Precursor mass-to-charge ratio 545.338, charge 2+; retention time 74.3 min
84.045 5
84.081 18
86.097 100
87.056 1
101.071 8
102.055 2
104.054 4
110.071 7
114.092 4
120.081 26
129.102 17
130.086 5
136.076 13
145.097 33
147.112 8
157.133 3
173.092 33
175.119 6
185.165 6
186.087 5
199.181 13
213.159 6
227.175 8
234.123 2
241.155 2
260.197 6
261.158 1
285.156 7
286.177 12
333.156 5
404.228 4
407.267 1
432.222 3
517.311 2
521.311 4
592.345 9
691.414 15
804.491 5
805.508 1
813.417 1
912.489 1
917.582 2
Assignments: 86.097 is L/I immonium | 145.097 is a2 | 173.092 is b2 | 120.081 is F immonium | 84.081 is K-NH3 immonium | 129.102 is y1-H2O | 691.414 is y6 | 199.181 is internal LI-CO | 286.177 is b3 | 592.345 is y5 | 227.175 is internal LI | 147.112 is y1 | 285.156 is internal VAN | 260.197 is y2 | 213.159 is internal IV | 185.165 is internal IV-CO | 130.086 is y1-NH3 | 186.087 is internal AN | 804.491 is y7 | 333.156 is internal ANF | 521.311 is y4 | 432.222 is internal VANF | 917.582 is y8 | 261.158 is internal FL | 87.056 is N immonium | 407.267 is y3
Match: TALIVANFLK
Assignment confidence: very strong, 99%
Calculated mass: 1088.6594 Da

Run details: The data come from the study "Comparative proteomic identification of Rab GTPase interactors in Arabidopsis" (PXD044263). Origin (species): Arabidopsis thaliana. Conditions of this sample: strain: Col-0; material: roots; treatment: naphthyl acetic acid; dose: 5 µM; time: 3 days after treatment (17 days growth); medium: 0.3x Murashige and Skoog, 1% sucrose, liquid; extract: anti-GFP co-immunoprecipitation of crosslinked microsomes. Proteolysis: trypsin. Mass spectrometer: Q Exactive.